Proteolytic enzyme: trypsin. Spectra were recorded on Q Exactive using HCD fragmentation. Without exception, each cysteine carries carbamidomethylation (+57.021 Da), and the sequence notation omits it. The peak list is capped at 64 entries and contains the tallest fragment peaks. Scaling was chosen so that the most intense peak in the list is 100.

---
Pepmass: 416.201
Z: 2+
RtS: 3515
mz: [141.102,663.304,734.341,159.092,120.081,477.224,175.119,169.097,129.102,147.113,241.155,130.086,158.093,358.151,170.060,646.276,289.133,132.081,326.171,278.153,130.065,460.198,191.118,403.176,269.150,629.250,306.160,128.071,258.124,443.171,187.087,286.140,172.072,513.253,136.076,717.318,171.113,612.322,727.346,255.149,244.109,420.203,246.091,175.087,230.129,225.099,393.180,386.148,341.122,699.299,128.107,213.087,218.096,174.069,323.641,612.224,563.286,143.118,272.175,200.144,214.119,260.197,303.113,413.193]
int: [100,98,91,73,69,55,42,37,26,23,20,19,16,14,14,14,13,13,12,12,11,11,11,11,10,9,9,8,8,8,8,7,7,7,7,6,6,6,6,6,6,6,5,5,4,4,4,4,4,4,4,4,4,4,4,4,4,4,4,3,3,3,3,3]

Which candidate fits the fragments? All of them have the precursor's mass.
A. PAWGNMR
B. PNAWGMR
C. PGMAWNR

PAWGNMR (A).

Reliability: 99%
Assignments: a2 = 141.10; y1-NH3 = 158.09; immonium W = 159.09; b2 = 169.10; int(GN) = 172.07; y1 = 175.12; int(NM-CO) = 218.10; int(AW-CO) = 230.13; int(WG) = 244.11; int(NM) = 246.09; int(AW) = 258.12; y2-NH3 = 289.13; int(GNM) = 303.11; y2 = 306.16; y5-NH3++ = 323.64; int(WGN) = 358.15; y3-NH3 = 403.18; y3 = 420.20; y4-NH3 = 460.20; y4 = 477.22; y5-NH3 = 646.28; y5 = 663.30; y6-NH3 = 717.32; y6 = 734.34